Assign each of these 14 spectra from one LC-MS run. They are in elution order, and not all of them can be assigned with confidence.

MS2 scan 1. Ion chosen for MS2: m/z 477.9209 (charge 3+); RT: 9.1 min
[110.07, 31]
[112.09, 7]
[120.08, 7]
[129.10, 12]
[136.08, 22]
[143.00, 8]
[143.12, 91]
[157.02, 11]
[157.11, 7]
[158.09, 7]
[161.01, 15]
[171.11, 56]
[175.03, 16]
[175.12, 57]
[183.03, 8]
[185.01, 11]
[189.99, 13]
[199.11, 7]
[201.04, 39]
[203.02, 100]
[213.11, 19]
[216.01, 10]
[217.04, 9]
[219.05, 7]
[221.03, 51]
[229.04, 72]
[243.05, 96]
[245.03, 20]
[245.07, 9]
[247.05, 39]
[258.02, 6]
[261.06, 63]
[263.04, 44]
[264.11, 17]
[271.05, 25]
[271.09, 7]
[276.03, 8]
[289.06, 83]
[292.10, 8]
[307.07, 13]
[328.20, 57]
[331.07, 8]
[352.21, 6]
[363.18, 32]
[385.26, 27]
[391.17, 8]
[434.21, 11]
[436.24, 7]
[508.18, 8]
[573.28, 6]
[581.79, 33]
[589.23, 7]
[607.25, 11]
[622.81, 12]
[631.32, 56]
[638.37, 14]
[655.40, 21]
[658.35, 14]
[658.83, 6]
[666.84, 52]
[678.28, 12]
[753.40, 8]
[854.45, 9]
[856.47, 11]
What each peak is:
a2	143.12
y1	175.12
y5++	328.20
b2	171.11
y11++	631.32
y12++	666.84
y10++	581.79
H immonium	110.07
y3	385.26
y5	655.40
y5-NH3	638.37
y11-NH3++	622.81
y7-NH3	854.45
VD[-18.0106]GH internal	391.17
y6-NH3	753.40
D[-18.0106]GH internal	292.10
y7++	436.24
R-NH3 immonium	112.09
y1-H2O	157.11
y1-NH3	158.09
y10-NH3++	573.28
Proposed sequence: VAVD[-18.0106]GHTDNRPIR
Posterior probability: 80%
Other possibilities: VAVDGHTD[-18.0106]NRPIR (5%); anything else (15%)
Same sequence; the site is what is uncertain.

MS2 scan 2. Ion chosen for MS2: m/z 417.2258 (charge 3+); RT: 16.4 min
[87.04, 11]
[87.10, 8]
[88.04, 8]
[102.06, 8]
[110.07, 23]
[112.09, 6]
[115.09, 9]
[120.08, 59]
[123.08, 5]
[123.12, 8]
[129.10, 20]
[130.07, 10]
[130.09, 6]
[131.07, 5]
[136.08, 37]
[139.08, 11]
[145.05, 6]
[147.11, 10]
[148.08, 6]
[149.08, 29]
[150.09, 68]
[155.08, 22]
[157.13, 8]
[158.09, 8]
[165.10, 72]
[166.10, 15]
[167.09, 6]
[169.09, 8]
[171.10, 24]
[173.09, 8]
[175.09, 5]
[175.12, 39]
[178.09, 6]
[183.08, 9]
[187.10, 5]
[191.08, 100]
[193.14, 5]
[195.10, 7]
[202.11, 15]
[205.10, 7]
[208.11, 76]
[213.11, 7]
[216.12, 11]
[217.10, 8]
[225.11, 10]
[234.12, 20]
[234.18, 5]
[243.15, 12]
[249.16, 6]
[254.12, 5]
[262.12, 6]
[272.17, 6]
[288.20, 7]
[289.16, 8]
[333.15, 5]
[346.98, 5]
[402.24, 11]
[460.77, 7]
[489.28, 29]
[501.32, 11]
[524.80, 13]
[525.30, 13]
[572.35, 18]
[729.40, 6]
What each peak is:
F immonium	120.08
y1	175.12
y8++	489.28
y9++ isotope	525.30
y9++	524.80
b2-H2O	183.08
a1	102.06
y1-NH3	158.09
a2	173.09
y2	288.20
y7++	460.77
R-NH3 immonium	112.09
b3-H2O	254.12
Proposed sequence: EAAGFRESIIR selected as M+1
Posterior probability: 75%
Other possibilities: anything else (25%)

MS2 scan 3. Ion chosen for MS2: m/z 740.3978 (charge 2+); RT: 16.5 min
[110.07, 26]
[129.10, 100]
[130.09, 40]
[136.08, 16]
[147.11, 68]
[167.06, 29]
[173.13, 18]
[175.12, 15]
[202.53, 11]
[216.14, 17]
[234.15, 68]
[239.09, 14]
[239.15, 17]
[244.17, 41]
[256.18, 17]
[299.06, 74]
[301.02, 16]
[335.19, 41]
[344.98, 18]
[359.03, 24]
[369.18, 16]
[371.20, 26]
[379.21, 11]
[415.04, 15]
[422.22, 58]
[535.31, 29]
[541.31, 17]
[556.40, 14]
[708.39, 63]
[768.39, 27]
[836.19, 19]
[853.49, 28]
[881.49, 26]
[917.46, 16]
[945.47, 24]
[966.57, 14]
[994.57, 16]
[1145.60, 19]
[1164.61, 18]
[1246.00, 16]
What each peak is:
y1-H2O	129.10
y1	147.11
y2	234.15
precursor-CH4SO++	708.39
y4	422.22
y3	335.19
y1-NH3	130.09
y5	535.31
b9-CH4SO	881.49
b3	371.20
b9	945.47
b11	1145.60
y2-H2O	216.14
b2	256.18
b5	541.31
b2-NH3	239.15
b10-CH4SO	994.57
Proposed sequence: VRN[+0.9840]GIGM[+15.9949]SILSTSK
Posterior probability: 98%

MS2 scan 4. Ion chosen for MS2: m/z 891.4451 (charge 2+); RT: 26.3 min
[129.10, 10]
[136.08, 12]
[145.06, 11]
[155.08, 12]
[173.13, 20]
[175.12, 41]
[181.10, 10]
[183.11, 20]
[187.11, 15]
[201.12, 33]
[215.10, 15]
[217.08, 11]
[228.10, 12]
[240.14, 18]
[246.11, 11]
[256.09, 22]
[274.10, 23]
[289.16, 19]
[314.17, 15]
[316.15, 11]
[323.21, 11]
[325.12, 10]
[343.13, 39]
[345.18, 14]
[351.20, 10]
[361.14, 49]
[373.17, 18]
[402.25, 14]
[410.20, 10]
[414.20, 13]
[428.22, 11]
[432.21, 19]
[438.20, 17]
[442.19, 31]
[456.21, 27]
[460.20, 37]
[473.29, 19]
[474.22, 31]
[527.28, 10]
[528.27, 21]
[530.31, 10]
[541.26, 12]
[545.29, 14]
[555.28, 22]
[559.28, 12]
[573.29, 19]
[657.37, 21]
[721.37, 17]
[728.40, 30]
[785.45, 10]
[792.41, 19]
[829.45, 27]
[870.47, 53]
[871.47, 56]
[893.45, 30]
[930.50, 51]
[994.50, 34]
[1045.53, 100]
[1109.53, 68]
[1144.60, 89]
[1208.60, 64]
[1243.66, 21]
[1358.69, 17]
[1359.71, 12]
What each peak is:
y10-CH4SO	1045.53
y11-CH4SO	1144.60
y10	1109.53
y11	1208.60
y9-CH4SO	930.50
SGTD internal	361.14
y1	175.12
y9	994.50
b2	201.12
b5	474.22
y8	893.45
y7-CH4SO	728.40
b5-H2O	456.21
y8-CH4SO	829.45
GTD internal	274.10
b6-H2O	555.28
GTD-H2O internal	256.09
y12-CH4SO	1243.66
y6-CH4SO	657.37
b2-H2O	183.11
a2	173.13
y7	792.41
y4	473.29
y2	289.16
b6	573.29
GTDV internal	373.17
b3-H2O	240.14
y6	721.37
y13-CH4SO	1358.69
DVV internal	314.17
a6	545.29
y3	402.25
SGT-H2O internal	228.10
SGT internal	246.11
TDV internal	316.15
Proposed sequence: LSGTDVVDTTATM[+15.9949]ALNR selected as M+1
Posterior probability: 99%

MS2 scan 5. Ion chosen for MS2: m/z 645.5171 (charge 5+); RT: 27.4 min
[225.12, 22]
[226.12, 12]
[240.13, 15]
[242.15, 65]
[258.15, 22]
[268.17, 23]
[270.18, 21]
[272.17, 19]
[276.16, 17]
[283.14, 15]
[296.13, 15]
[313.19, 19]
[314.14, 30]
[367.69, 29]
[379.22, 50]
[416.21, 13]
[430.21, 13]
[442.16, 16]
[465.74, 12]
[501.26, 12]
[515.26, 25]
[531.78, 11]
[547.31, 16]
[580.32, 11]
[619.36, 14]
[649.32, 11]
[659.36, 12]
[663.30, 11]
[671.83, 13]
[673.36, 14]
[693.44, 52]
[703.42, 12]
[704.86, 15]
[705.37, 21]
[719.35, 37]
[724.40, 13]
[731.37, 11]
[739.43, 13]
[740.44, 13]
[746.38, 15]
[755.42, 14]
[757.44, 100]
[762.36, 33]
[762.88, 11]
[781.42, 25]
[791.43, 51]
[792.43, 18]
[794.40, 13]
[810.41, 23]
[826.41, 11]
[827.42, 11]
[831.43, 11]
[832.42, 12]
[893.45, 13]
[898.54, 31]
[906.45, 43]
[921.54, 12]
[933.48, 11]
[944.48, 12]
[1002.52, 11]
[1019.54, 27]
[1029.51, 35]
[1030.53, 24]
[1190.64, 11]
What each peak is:
b9	1029.51
b6	762.36
b9++	515.26
y2-H2O	258.15
y11++ isotope	705.37
y2	276.16
y11++	704.86
b12++	671.83
b7++	430.21
y5	649.32
y13++	826.41
Proposed sequence: HKEGYFPVAPTDTQQDIRTEM[+15.9949]ILEMEK selected as M+1
Posterior probability: 85%
Other possibilities: anything else (15%)

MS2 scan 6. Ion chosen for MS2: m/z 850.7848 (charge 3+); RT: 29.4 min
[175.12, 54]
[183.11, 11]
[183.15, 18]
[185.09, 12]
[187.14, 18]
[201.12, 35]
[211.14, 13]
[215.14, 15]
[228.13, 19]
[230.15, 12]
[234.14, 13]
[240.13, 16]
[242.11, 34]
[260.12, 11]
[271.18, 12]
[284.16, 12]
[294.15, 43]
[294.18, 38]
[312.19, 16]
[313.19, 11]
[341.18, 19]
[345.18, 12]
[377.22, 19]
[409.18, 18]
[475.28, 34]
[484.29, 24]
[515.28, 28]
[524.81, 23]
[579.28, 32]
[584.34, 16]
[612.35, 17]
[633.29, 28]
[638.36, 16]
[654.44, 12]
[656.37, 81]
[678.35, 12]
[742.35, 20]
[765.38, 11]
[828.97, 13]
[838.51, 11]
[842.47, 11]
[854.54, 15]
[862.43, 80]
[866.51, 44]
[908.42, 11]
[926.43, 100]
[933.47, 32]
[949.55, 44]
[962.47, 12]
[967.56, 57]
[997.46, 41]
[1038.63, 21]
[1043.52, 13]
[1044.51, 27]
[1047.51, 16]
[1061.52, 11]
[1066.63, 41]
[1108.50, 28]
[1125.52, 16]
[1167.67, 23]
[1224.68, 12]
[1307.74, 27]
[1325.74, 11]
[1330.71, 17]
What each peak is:
y8	926.43
b6	656.37
y8-CH4SO	862.43
b9	967.56
b9-H2O	949.55
b8	866.51
y2	294.15
b10	1066.63
y9	997.46
TLP-H2O internal	294.18
VT internal	201.12
b9-H2O++	475.28
TGT-H2O internal	242.11
y5	579.28
y9-CH4SO	933.47
y5-CH4SO	515.28
y10-NH3	1108.50
PSYGLD internal	633.29
b13-H2O	1307.74
b9++	484.29
b10-H2O++	524.81
b11	1167.67
a10	1038.63
y6	742.35
VQ internal	228.13
b7++	377.22
LP-CO internal	183.15
TL-CO internal	187.14
y3	409.18
b11++	584.34
b6-H2O	638.36
TLP internal	312.19
y10	1125.52
TL internal	215.14
LP internal	211.14
PS internal	185.09
y2-CH4SO	230.15
y3-CH4SO	345.18
b12	1224.68
y6-CH4SO	678.35
y7-CH4SO	765.38
b13	1325.74
VT-H2O internal	183.11
TGT internal	260.12
y8-H2O	908.42
a8	838.51
y10-CH4SO	1061.52
Proposed sequence: EGRVTLPLTVTGTVQAPSYGLDM[+15.9949]K selected as M+1
Posterior probability: 99%

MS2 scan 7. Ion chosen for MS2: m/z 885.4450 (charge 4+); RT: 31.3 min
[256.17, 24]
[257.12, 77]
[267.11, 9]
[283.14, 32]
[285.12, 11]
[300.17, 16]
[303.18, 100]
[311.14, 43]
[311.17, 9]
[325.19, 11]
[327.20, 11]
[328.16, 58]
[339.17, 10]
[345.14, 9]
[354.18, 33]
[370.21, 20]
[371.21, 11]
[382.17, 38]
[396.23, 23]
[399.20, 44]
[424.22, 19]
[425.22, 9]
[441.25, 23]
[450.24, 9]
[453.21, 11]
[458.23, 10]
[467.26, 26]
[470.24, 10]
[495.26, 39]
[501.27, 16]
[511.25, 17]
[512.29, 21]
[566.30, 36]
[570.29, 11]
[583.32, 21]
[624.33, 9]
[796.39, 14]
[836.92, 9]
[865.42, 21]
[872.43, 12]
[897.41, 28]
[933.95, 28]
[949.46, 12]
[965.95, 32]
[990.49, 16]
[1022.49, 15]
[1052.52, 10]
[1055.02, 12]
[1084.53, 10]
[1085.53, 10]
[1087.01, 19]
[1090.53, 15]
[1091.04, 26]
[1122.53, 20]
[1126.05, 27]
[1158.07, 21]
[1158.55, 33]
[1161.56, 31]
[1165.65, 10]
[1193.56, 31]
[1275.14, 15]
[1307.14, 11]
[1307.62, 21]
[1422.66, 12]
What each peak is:
y3	303.18
b3	257.12
b4	328.16
b5	399.20
b4-NH3	311.14
b6-NH3	495.26
b5-NH3	382.17
b7-NH3	566.30
y18++	965.95
y23++	1193.56
y17++	897.41
y18-CH4SO++	933.95
y21-CH4SO++ isotope	1091.04
AAL internal	256.17
y17-CH4SO++	865.42
b6	512.29
b7	583.32
NAAL internal	370.21
y21++	1122.53
y20++	1087.01
a4	300.17
y19-CH4SO++	990.49
y26-CH4SO++	1275.14
y19++	1022.49
y21-CH4SO++	1090.53
a5	371.21
y26++	1307.14
AALA internal	327.20
DTRP internal	470.24
TEGG internal	345.14
Proposed sequence: AANAALALTEGGLAAAEIHGYADTRPVM[+15.9949]ANTTD[-18.0106]AGR
Posterior probability: 15%
Other possibilities: AANAALALTEGGLAAAEIHGYAD[-18.0106]TRPVM[+15.9949]ANTTDAGR (15%); anything else (70%)
Same sequence; the site is what is uncertain.

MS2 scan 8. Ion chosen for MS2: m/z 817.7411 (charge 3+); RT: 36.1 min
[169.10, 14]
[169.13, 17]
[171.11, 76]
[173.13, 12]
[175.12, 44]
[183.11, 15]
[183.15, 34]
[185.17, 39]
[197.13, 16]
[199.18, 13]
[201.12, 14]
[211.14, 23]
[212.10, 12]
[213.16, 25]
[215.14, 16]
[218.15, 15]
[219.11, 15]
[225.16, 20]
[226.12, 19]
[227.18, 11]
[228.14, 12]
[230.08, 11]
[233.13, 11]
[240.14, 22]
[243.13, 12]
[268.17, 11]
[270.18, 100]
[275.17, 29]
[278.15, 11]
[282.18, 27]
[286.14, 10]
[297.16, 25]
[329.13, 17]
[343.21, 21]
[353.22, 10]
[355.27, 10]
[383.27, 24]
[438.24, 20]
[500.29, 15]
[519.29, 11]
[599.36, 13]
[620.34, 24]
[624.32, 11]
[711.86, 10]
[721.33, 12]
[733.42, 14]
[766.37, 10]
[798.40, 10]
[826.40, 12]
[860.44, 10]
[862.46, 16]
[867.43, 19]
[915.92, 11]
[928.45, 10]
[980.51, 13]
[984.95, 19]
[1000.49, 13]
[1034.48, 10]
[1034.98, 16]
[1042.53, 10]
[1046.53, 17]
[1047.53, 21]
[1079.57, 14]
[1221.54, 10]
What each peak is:
b3	270.18
b2	171.11
y3	275.17
b4	383.27
y4	438.24
y18++	984.95
y19++ isotope	1034.98
y2	218.15
y2-NH3	201.12
y15++	826.40
y5	624.32
GGD internal	230.08
VGE internal	286.14
y19++	1034.48
y12++	711.86
a4	355.27
Proposed sequence: AVVIVGEMGGDLEERAAEWYGAK selected as M+1
Posterior probability: 90%

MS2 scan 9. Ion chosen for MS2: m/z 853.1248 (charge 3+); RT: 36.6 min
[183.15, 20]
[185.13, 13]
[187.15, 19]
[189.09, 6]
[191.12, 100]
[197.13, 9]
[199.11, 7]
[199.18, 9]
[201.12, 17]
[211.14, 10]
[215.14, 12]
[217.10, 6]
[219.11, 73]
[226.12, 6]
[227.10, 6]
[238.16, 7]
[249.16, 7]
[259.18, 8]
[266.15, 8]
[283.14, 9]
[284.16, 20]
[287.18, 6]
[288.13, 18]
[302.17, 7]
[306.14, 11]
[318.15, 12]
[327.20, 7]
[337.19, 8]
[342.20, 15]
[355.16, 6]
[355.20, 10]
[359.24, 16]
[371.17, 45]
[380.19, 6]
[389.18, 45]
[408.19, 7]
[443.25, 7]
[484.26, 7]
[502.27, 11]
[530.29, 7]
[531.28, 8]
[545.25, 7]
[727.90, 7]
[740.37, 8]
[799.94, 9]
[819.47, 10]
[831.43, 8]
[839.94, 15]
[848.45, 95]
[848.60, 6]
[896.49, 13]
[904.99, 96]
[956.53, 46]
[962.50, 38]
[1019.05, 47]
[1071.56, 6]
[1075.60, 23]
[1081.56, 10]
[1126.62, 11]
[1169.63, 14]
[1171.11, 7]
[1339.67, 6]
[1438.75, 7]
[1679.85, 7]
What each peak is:
a2	191.12
y16++	904.99
y15++	848.45
b2	219.11
y18++	1019.05
y8	956.53
b4-H2O	389.18
y17++	962.50
y19++	1075.60
STI-H2O internal	284.16
IP-CO internal	183.15
TI-CO internal	187.15
b3-H2O	288.13
SL internal	201.12
y3	359.24
ILD internal	342.20
y15-NH3++	839.94
y21++	1169.63
y16-NH3++	896.49
AL internal	185.13
TI internal	215.14
b5-H2O	502.27
b3	306.14
IPGS internal	355.20
y7	819.47
IP internal	211.14
TI-H2O internal	197.13
y12++	727.90
STI internal	302.17
ST internal	189.09
y9	1071.56
Proposed sequence: AFSTILDIPGSLNRDHALFELAR selected as M+1
Posterior probability: 99%

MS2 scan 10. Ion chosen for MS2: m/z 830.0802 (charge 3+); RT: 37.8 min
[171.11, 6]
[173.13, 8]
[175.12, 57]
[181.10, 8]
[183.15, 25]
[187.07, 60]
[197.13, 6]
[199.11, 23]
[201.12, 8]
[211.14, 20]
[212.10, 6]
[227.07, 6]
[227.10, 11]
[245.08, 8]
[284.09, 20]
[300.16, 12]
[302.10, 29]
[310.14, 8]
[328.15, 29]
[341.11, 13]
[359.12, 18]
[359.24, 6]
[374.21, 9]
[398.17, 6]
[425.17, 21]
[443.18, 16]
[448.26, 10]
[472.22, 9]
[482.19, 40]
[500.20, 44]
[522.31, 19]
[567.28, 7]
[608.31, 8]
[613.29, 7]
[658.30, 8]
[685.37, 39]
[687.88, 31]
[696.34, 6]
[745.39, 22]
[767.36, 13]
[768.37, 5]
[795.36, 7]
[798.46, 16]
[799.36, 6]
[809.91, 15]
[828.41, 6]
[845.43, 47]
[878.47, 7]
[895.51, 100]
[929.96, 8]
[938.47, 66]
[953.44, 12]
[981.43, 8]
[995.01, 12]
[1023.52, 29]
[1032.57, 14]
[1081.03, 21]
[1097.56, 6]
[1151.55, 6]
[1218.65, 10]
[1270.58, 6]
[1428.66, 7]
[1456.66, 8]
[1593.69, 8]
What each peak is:
y7	895.51
y14++	938.47
GE internal	187.07
y1	175.12
y13++	845.43
b5	500.20
b5-H2O	482.19
y5	685.37
y10++	687.88
GED internal	302.10
b3	328.15
y16++	1023.52
PL-CO internal	183.15
b2	199.11
y11++	745.39
y17++	1081.03
b4-H2O	425.17
GED-H2O internal	284.09
PL internal	211.14
y4	522.31
GEDG internal	359.12
y6	798.46
b4	443.18
y12++	809.91
y8	1032.57
a3	300.16
y15++	995.01
y7++	448.26
y9	1218.65
PLY internal	374.21
AEDR internal	472.22
ED internal	245.08
y14-NH3++	929.96
b12	1456.66
b9-H2O	981.43
b2-H2O	181.10
PLYYA internal	608.31
b3-H2O	310.14
y7-NH3	878.47
a12	1428.66
b6	613.29
ED-H2O internal	227.07
b7	799.36
b11	1270.58
a2	171.11
YYA internal	398.17
y3	359.24
Proposed sequence: [+27.9949]-IGEDGLWAEDRWHPLYYAIR
Posterior probability: 90%

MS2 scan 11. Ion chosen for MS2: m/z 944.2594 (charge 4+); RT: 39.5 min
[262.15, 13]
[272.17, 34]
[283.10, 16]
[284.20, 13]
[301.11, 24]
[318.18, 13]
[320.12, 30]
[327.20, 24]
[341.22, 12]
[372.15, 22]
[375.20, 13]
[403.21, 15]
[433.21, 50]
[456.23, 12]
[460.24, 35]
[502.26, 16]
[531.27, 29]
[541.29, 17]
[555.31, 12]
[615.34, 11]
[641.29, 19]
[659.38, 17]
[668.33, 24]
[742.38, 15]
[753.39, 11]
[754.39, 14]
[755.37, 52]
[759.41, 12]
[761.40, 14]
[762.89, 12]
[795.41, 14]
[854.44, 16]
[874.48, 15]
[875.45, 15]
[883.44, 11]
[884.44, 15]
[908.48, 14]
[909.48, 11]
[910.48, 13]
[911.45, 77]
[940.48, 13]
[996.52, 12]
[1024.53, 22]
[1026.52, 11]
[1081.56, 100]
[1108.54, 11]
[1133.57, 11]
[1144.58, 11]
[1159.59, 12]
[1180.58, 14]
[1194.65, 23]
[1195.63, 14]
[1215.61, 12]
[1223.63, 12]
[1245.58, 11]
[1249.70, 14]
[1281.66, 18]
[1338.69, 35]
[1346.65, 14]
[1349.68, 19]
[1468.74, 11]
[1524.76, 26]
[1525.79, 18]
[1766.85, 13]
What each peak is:
y11	1081.56
y9	911.45
y7	755.37
LGFD internal	433.21
y4	460.24
y14	1338.69
y2	272.17
GFD internal	320.12
y5	531.27
y16	1524.76
IVN internal	327.20
y6	668.33
y12	1194.65
QGEG internal	372.15
y10	1024.53
y13	1281.66
y11++	541.29
b6	659.38
y8	854.44
y3	403.21
LLG internal	284.20
LGF internal	318.18
y19++	940.48
y18	1766.85
y22++	1159.59
y16++	762.89
y9++	456.23
y23++	1223.63
NLL internal	341.22
Proposed sequence: LLLGFDIVNLLDQKYFINQGEGSIGLGVSHAGMPR selected as M+2
Posterior probability: 95%

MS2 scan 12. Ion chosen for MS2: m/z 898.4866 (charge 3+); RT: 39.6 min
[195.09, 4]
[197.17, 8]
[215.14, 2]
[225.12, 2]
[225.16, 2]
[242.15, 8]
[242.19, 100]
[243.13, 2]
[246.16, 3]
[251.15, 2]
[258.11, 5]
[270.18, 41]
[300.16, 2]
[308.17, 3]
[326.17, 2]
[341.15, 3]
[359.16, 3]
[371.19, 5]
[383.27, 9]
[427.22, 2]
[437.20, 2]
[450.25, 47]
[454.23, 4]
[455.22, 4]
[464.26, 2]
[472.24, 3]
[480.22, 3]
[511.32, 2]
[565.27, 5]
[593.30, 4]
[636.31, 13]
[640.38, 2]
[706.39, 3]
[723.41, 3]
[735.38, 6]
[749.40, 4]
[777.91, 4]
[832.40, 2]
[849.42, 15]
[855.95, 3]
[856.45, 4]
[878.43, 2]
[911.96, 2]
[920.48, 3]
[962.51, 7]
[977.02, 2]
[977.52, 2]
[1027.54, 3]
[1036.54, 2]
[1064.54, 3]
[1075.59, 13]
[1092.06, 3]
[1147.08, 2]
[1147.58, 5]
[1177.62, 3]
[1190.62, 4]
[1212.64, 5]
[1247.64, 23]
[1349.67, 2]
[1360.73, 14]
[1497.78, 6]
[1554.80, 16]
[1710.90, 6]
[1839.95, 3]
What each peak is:
a2	242.19
y4	450.25
b2	270.18
y12	1247.64
y15	1554.80
y8	849.42
y13	1360.73
y10	1075.59
y6	636.31
b3	383.27
LQ internal	242.15
y9	962.51
y14	1497.78
y17	1710.90
y7	735.38
y5	565.27
LQE internal	371.19
y23++	1212.64
QE internal	258.11
y22-NH3++	1147.58
GH internal	195.09
y11	1190.62
y14++	749.40
y17++ isotope	856.45
y15++	777.91
y17++	855.95
y20++	1027.54
y21++	1092.06
QET-H2O internal	341.15
b6-H2O	723.41
QET internal	359.16
y18	1839.95
LQET internal	472.24
y2	246.16
y18++	920.48
GHL internal	308.17
y19++ isotope	977.52
y8-NH3	832.40
HL internal	251.15
b4	511.32
LE-H2O internal	225.12
y18-NH3++	911.96
LEG internal	300.16
y22-H2O++	1147.08
LE internal	243.13
TL internal	215.14
y19++	977.02
Proposed sequence: [+57.0215]-VILQETLEGVGHLGDLINVADGFAR
Posterior probability: 70%
Other possibilities: anything else (30%)

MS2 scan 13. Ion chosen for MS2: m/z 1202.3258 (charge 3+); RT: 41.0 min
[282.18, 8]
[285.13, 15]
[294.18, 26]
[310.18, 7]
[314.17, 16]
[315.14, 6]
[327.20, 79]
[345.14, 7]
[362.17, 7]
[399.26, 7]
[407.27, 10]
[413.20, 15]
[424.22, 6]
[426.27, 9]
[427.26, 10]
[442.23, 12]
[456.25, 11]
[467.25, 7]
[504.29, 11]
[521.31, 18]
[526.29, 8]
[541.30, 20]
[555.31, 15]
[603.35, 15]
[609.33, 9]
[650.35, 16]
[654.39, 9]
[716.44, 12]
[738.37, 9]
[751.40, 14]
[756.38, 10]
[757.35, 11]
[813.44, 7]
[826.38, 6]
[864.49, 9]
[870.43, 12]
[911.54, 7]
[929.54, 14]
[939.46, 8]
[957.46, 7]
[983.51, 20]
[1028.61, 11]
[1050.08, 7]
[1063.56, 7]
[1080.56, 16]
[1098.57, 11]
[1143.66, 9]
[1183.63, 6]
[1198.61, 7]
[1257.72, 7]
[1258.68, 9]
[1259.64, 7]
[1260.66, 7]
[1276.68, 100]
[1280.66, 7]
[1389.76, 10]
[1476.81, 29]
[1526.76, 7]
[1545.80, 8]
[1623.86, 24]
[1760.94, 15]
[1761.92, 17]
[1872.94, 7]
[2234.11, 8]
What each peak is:
y11	1276.68
b3	327.20
y13	1476.81
y2	294.18
y14	1623.86
b5	541.30
y4	521.31
y9	1080.56
VVD internal	314.17
y5	650.35
HF internal	285.13
PVSE internal	413.20
y15	1760.94
y6	751.40
b8	929.54
QVVD internal	442.23
b19-NH3++	1098.57
b9	1028.61
y4-NH3	504.29
VVDL internal	427.26
y12	1389.76
y3	407.27
b6	654.39
y11-H2O	1258.68
b4	426.27
y7	864.49
b10	1143.66
PVSEL internal	526.29
b18++	1063.56
b8-H2O	911.54
y11-NH3	1259.64
b3-NH3	310.18
TEN internal	345.14
FVD internal	362.17
WQ internal	315.14
Proposed sequence: VQVVDLKFVDLIGTWQHFSIPVSELTENLFK selected as M+3
Posterior probability: 95%

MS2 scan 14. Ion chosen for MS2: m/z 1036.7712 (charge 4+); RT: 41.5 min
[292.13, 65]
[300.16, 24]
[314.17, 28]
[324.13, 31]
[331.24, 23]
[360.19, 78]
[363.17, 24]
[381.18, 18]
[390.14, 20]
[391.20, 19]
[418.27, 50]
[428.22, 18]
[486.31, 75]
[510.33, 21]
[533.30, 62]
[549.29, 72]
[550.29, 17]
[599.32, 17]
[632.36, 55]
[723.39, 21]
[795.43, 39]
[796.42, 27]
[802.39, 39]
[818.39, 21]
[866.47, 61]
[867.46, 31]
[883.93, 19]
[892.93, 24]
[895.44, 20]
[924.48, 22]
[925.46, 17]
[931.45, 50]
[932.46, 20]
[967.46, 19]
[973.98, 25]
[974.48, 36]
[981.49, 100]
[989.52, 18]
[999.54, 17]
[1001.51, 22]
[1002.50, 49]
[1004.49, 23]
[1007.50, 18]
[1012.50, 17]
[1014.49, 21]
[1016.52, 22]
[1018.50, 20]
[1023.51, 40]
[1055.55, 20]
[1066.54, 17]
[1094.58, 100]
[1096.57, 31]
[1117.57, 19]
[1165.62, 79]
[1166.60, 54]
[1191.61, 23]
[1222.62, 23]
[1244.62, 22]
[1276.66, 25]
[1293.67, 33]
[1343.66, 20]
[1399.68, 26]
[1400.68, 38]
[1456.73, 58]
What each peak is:
y9	981.49
y10	1094.58
y11	1165.62
AGY internal	292.13
y5	533.30
y8	866.47
y13	1456.73
y6	632.36
y4	418.27
b19++	1023.51
y7	795.43
b7	802.39
b12	1400.68
b18++ isotope	974.48
y12	1293.67
b3	314.17
b18++	973.98
y34+++	1276.66
ALD internal	300.16
YQA internal	363.17
y3	331.24
b19-H2O++	1014.49
TC[+57.0215]Q internal	390.14
b17-NH3++	883.93
VYQ internal	391.20
QALD internal	428.22
Proposed sequence: AIETC[+57.0215]QVELAERPSAAGYVYLTYVYQALDAYVDSLAK selected as M+3
Posterior probability: 90%

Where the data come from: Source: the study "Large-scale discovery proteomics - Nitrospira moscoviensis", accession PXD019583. This sample is of Nitrospira moscoviensis origin. Conditions of this sample: strain: M-1; genome: NZ_CP011801.1; material: cells; medium: NOB mineral salts medium with nitrite; setting: membrane bioreactor, steady state; extract: membrane protein fraction (DDM solubilised). Enzymatic digestion was performed using trypsin. Analysis was carried out on Q Exactive.